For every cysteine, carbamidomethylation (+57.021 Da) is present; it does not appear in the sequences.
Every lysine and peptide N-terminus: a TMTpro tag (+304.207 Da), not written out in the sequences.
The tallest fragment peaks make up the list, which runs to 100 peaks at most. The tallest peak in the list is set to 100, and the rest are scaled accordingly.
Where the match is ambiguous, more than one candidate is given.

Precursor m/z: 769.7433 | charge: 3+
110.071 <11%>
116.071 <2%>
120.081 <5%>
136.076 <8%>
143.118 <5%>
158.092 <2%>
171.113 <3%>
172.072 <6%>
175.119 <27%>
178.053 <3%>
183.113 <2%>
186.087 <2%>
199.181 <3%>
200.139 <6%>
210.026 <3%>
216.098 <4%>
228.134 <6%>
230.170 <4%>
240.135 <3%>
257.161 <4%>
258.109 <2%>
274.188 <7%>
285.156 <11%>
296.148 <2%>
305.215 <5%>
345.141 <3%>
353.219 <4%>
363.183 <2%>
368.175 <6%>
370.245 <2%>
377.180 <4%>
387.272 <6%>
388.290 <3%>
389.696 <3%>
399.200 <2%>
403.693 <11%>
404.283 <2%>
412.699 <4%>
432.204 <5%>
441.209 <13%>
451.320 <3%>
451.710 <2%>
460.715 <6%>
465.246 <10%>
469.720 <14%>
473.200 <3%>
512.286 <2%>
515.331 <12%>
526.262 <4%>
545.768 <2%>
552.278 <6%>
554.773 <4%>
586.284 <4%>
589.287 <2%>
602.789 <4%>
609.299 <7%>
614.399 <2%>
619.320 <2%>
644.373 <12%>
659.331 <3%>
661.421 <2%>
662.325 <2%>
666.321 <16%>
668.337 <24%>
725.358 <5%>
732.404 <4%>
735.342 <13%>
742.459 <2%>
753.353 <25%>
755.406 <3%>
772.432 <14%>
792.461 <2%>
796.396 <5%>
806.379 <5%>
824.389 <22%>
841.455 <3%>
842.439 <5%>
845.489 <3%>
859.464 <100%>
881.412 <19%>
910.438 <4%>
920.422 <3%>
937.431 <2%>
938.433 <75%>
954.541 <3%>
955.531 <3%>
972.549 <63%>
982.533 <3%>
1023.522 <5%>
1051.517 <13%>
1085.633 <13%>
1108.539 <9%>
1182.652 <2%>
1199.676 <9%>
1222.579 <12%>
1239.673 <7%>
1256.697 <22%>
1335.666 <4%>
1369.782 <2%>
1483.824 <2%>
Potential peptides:
- CSGGSAGGLGNLISQEQLVR (confidence 99%)
Chemical formula: C89[13C]7H164N28[15N]2O33S | Monoisotopic mass: 2306.1973 Da | Mass error: +4.6 ppm | Intensity explained: 76% | Bonds covered: 19 of 19 | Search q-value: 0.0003 | Source protein: Glycerol-3-phosphate acyltransferase 1, mitochondrial (Gpam, Q61586) | Location: 598-617 | Species: Mus musculus | Order not fixed by the main ion series: none
Fragment annotation:
175.119,y1+
274.188,y2+
387.272,y3+
515.331,y4+
644.373,y5+
772.432,y6+
859.464,y7+
972.549,y8+
1085.633,y9+
1199.676,y10+
1256.697,y11+
1369.782,y12+
1483.824,y14+
465.246,b1+
552.278,b2+
609.299,b3+
666.321,b4+
753.353,b5+
824.389,b6+
881.412,b7+
938.433,b8+
1051.517,b9+
1108.539,b10+
1222.579,b11+
1335.666,b12+
158.092,y1-NH3+
257.161,y2-NH3+
370.245,y3-NH3+
755.406,y6-NH3+
841.455,y7-H2O+
842.439,y7-NH3+
954.541,y8-H2O+
955.531,y8-NH3+
1182.652,y10-NH3+
1239.673,y11-NH3+
735.342,b5-H2O+
806.379,b6-H2O+
920.422,b8-H2O+
725.358,a5+
796.396,a6+
910.438,a8+
1023.522,a9+
143.118,internal GL-CO
171.113,internal GL
172.072,internal GN
186.087,internal AGG
200.139,internal NL-CO
216.098,internal SQ
228.134,internal NL
258.109,internal QE
285.156,internal LGN
345.141,internal SQE
473.200,internal SQEQ
305.215,cleaved tag

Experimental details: Organisms in this study: Acyrthosiphon pisum and Mus musculus. Carbonate membrane enrichment, NEM blocking of free cysteines, Lys-C/trypsin digestion, TMTpro labelling, SDC acid precipitation, DTT de-palmitoylation and iodoacetamide alkylation, high-pH RP fractionation into 20 fractions; nanoLC C18, Orbitrap Exploris 480, HCD. Sample details: material: tissue membrane protein fraction (pooled TMT mix of six tissues); tmt channels: kidney, heart, brain, liver, brown adipose tissue, white adipose tissue (2 replicates each), tissue mixture; extract: SDC-ACE enriched de-palmitoylated peptides; method: TMTpro labelling, high pH RP fractionation, Orbitrap Exploris 480, HCD; fraction: high pH fraction 05. The enzyme used for digestion was trypsin. Dissociation method: HCD.